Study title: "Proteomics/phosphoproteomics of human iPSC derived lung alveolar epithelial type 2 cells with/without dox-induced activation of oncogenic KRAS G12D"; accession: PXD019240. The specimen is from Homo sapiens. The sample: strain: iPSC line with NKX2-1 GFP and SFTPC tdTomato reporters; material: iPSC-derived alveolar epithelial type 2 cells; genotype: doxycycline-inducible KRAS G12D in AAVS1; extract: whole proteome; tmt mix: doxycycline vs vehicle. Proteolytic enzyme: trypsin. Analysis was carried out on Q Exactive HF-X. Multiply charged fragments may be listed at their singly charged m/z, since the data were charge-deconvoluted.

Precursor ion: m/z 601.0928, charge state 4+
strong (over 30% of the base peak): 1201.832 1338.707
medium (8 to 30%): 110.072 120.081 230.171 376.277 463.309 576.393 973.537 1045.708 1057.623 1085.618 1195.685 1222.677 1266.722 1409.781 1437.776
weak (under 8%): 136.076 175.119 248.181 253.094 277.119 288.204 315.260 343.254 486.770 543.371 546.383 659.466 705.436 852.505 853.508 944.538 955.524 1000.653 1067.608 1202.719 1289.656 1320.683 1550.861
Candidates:
  [TMT6plex]-RIEEQSLHDVLFELSK[TMT6plex], 99%
Modifications: a TMT 6/10/11-plex tag on the N-terminus and a TMT 6/10/11-plex tag on K16 | Molecular formula: C102[13C]8H179N25[15N]2O32 | Mass error: +0.1 ppm | Matched intensity: 40% | Bond coverage: 8 of 15 | Protein's organism: Homo sapiens
Identified fragments:
- y1, 376.277
- y2, 463.309
- y3, 576.393
- y4, 705.436
- y5, 852.505
- b6++, 486.770
- b7, 1085.618
- b8, 1222.677
- b7-H2O, 1067.608
- b9-NH3, 1320.683
- a7, 1057.623
- imm. H, 110.072
- imm. F, 120.081
- tag ion, 230.171